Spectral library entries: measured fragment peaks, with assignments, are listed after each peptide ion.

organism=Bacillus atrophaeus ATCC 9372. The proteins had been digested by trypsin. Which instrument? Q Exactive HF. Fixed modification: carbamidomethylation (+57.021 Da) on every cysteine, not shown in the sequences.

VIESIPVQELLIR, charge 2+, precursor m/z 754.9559
110.071 <1>
120.080 <3>
129.102 <3>
130.086 <2>
136.075 <3>
147.112 <2>
169.133 <2> "internal PV-CO"
175.118 <4> "y1+"
185.164 <25> "a2+"
186.087 <2>
197.128 <1> "internal PV"
199.071 <2> "internal ES-H2O"
201.123 <1> "internal SI"
213.159 <22> "b2+"
217.081 <2> "internal ES"
227.174 <2> "internal LL"
243.132 <3> "internal IE"
255.108 <4>
273.118 <6>
282.180 <3>
288.202 <2> "y2+"
312.154 <9> "internal IES-H2O"
325.187 <1> "internal PVQ"
330.164 <4> "internal IES"
331.232 <2>
342.203 <6> "b3+"
358.208 <1>
368.194 <1>
386.201 <5>
395.264 <3>
411.223 <23> "b4-H2O+"
425.240 <2>
429.233 <10> "b4+"
446.261 <2>
454.273 <2>
464.248 <1>
471.289 <1>
478.233 <2>
484.301 <6> "y8++"
496.312 <2>
499.285 <4>
514.376 <2> "y4+"
524.304 <3> "b5-H2O+"
567.313 <2> "internal PVQEL"
609.322 <2>
643.410 <2> "y5+"
680.393 <2> "internal PVQELL"
740.367 <2>
752.330 <2>
771.475 <4> "y6+"
827.394 <7>
870.540 <2> "y7+"
898.431 <11>
950.562 <2> "y8-NH3+"
955.456 <3>
967.590 <100> "y8+"
1011.515 <10>
1056.514 <2>
1080.685 <4> "y9+"
1124.594 <7>
1155.570 <1>
1167.704 <8> "y10+"
1237.684 <1>
1296.751 <11> "y11+"
Match probability: 99%

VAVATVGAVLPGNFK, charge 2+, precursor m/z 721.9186
110.071 <8>
120.080 <8> "immonium F"
129.102 <19> "y1-H2O+"
136.075 <11>
143.117 <21> "a2+"
147.112 <12> "y1+"
171.112 <35> "b2+"
175.118 <15>
183.111 <7>
187.107 <17>
199.180 <17>
201.123 <7>
215.138 <7>
227.173 <7>
228.134 <7> "internal VGA"
229.117 <12>
242.149 <18> "internal AVA"
244.107 <19>
254.148 <17>
270.180 <20> "b3+"
286.138 <24>
294.180 <6> "y2+"
325.185 <12>
341.214 <6> "b4+"
343.193 <10>
353.217 <22>
371.226 <18> "internal VATV"
382.207 <6> "internal LPGN"
388.195 <7>
424.254 <29> "b5-H2O+"
442.263 <9> "b5+"
452.284 <8>
481.276 <8>
522.272 <9>
523.321 <8> "b6-H2O+"
545.272 <10> "y5-NH3+"
552.294 <7>
562.297 <100> "y5+"
564.297 <6>
598.340 <7>
607.276 <17>
649.316 <21>
658.320 <77>
664.839 <8>
667.323 <12>
667.823 <12>
675.385 <22> "y6+"
676.376 <8>
709.365 <28>
712.865 <6>
774.441 <11> "y7+"
845.478 <10> "y8+"
902.505 <63> "y9+"
917.471 <8>
946.481 <8>
968.000 <14>
1001.574 <21> "y10+"
1002.565 <8>
1042.530 <21>
1043.542 <25>
1044.532 <10>
1085.517 <8>
1102.609 <14>
1173.657 <8> "y12+"
Match probability: 99%

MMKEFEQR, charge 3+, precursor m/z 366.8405
84.045 <15> "immonium E-H2O"
84.081 <42> "immonium K-NH3"
86.097 <74>
101.107 <3> "immonium K"
102.055 <23> "immonium E"
104.053 <86> "immonium M"
106.049 <3>
120.081 <17> "immonium F"
129.102 <100>
130.086 <4>
141.065 <3>
142.068 <4>
143.117 <6>
147.112 <12>
158.092 <3> "y1-NH3+"
169.061 <6>
175.119 <16> "y1+"
183.112 <4>
186.124 <9>
187.089 <11> "b3-H2O++"
187.107 <3>
189.086 <4>
195.112 <2>
201.123 <4>
204.113 <3>
204.134 <47>
229.117 <3>
235.092 <6> "a2+"
240.134 <4>
243.137 <8>
254.149 <23>
260.142 <9>
269.123 <3>
272.944 <15>
282.144 <10>
286.150 <10> "y2-NH3+"
288.202 <5>
290.955 <6>
296.150 <6>
303.169 <29>
303.204 <17>
350.839 <8>
384.939 <2>
389.186 <8> "internal MKE"
399.169 <4>
410.201 <9> "y6-NH3++"
411.186 <8>
414.235 <19>
416.257 <5>
418.716 <16> "y6++"
432.243 <20>
484.237 <10> "y7++"
489.228 <9>
504.276 <8>
515.328 <6>
545.329 <3>
562.256 <3> "y4-NH3+"
579.287 <36> "y4+"
601.289 <3>
602.351 <2>
619.303 <7>
690.320 <15> "y5-H2O+"
708.330 <62> "y5+"
836.423 <9> "y6+"
Match probability: 99%

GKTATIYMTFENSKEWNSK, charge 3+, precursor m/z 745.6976
169.097 <18> "b2-NH3+"
173.091 <11> "internal TA"
186.123 <100> "b2+"
187.144 <14> "internal TI-CO"
215.137 <10> "internal TI"
216.134 <9> "y2-H2O+"
219.112 <7>
225.134 <21>
234.145 <25> "y2+"
251.150 <8>
256.129 <19> "internal TAT-H2O"
267.116 <9> "internal YM-CO"
268.164 <11>
269.160 <12> "b3-H2O+"
274.139 <18> "internal TAT"
277.154 <11> "internal IY"
287.171 <17> "b3+"
295.111 <8> "internal YM"
340.197 <7> "b4-H2O+"
341.216 <9>
348.187 <20> "y3+"
358.208 <16> "b4+"
369.212 <20>
378.201 <10> "internal TIY"
387.223 <7> "internal TATI"
396.157 <8> "internal YMT"
441.249 <10> "b5-H2O+"
496.742 <8> "y8++"
532.275 <8>
534.266 <29> "y4+"
554.330 <15> "b6-H2O+"
572.338 <11> "b6+"
634.799 <13> "y10++"
645.300 <11> "y5-H2O+"
663.309 <32> "y5+"
685.322 <19> "y11++"
735.409 <10> "b7+"
739.693 <14> "p-H2O+++"
750.842 <20> "y12++"
791.406 <15> "y6+"
823.371 <10> "y13-H2O++"
823.859 <8> "y13-NH3++"
832.374 <49> "y13++"
866.438 <8> "b8+"
878.433 <23> "y7+"
888.918 <20> "y14++"
930.930 <7> "y15-NH3++"
939.443 <23> "y15++"
974.958 <19> "y16++"
975.457 <32> "y8-NH3+"
992.478 <40> "y8+"
1016.474 <14> "y17-H2O++"
1025.484 <29> "y17++"
1103.497 <8>
1104.497 <11> "y9-NH3+"
1121.519 <36> "y9+"
1268.593 <37> "y10+"
1352.598 <8> "y11-NH3+"
1369.639 <49> "y11+"
1483.638 <7> "y12-NH3+"
1500.676 <28> "y12+"
1646.701 <7> "y13-NH3+"
1663.738 <26> "y13+"
1665.721 <9>
Match probability: 99%

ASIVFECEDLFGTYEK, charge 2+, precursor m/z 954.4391
136.076 <20> "immonium Y"
143.118 <7>
147.112 <14> "y1+"
171.112 <11>
175.119 <8>
185.164 <12> "internal IV-CO"
201.123 <18> "internal SI"
213.158 <7> "internal IV"
219.148 <12> "internal VF-CO"
226.154 <8>
228.134 <6>
242.149 <8>
244.165 <13> "a3+"
247.144 <11> "internal VF"
249.123 <6> "internal FE-CO"
254.149 <100> "b3-H2O+"
258.144 <7> "y2-H2O+"
272.159 <46> "b3+"
276.155 <8> "y2+"
277.118 <9> "internal FE"
343.236 <19> "a4+"
371.228 <20> "b4+"
376.187 <6> "internal VFE"
380.149 <9>
387.201 <6>
401.215 <7>
405.104 <6> "internal CED"
430.245 <5>
439.217 <17> "y3+"
458.295 <7>
516.141 <6>
540.265 <11> "y4+"
597.287 <45> "y5+"
629.324 <6> "b6-H2O+"
681.213 <7>
744.355 <37> "y6+"
770.378 <5>
799.383 <7>
857.442 <26> "y7+"
925.513 <5>
940.483 <11>
948.464 <7>
971.478 <6>
972.467 <19> "y8+"
979.494 <6>
1036.989 <7>
1051.469 <6>
1069.512 <6>
1101.514 <23> "y9+"
1109.544 <6>
1150.527 <6>
1155.565 <6>
1232.580 <10>
1241.573 <7>
1243.517 <6> "y10-H2O+"
1244.511 <9> "y10-NH3+"
1261.540 <56> "y10+"
1316.608 <9>
1318.649 <7>
1367.151 <5>
1372.555 <18>
1390.583 <45> "y11+"
1537.649 <85> "y12+"
1636.685 <17>
Match probability: 99%